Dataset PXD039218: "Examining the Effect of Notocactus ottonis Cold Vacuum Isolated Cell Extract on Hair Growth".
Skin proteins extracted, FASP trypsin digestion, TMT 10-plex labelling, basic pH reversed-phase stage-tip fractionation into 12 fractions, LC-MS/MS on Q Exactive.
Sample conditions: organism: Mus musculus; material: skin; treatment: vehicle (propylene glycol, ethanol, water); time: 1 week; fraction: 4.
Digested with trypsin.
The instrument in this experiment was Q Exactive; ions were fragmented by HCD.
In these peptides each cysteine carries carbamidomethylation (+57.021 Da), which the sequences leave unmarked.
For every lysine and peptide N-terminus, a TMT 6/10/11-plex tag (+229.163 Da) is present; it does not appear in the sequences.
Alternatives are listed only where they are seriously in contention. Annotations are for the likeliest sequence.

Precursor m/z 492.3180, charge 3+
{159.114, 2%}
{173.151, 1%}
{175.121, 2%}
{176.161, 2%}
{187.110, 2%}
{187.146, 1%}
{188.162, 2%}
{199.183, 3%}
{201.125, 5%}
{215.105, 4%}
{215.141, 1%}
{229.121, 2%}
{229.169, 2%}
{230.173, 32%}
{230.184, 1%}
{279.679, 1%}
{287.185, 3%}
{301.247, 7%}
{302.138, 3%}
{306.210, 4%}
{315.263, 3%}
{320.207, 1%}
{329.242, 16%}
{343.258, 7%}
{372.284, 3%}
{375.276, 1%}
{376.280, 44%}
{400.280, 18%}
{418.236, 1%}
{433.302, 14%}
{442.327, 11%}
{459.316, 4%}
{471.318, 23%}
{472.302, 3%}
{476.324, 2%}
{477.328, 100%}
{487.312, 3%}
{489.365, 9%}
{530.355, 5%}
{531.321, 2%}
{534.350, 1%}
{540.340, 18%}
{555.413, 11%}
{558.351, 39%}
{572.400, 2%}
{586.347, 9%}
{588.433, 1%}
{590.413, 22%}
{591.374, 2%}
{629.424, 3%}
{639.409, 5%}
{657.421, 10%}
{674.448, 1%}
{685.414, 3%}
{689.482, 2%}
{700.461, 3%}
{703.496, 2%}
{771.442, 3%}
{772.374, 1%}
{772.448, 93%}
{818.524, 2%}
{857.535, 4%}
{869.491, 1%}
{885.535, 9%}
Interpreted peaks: 376.28 (y(1)+); 477.33 (y(2)+); 590.41 (y(3)+); 703.50 (y(4)+); 818.52 (y(5)+); 329.24 (b(1)+); 400.28 (b(2)+); 471.32 (b(3)+); 558.35 (b(4)+); 657.42 (b(5)+); 772.45 (b(6)+); 885.54 (b(7)+); 459.32 (y(2)-H2O+); 572.40 (y(3)-H2O+); 540.34 (b(4)-H2O+); 639.41 (b(5)-H2O+); 301.25 (a(1)+); 372.28 (a(2)+); 530.36 (a(4)+); 629.42 (a(5)+); 857.54 (a(7)+); 159.11 (SV-CO internal); 187.11 (SV internal); 187.15 (IT-CO internal); 201.13 (DL-CO internal); 215.11 (VD internal); 215.14 (IT internal); 229.12 (DL internal); 302.14 (SVD internal); 230.17 (tag ion)
Peptide call: VAASVDLITK (confidence 0.99)
Modifications: only the fixed ones | Calculated monoisotopic mass: 1473.9172 Da | Mass error: +10.1 ppm | Backbone bonds with an ion: 9 of 9 | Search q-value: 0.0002 | Precursor neutral mass: 1473.932 Da | Order not shown by the fragments: none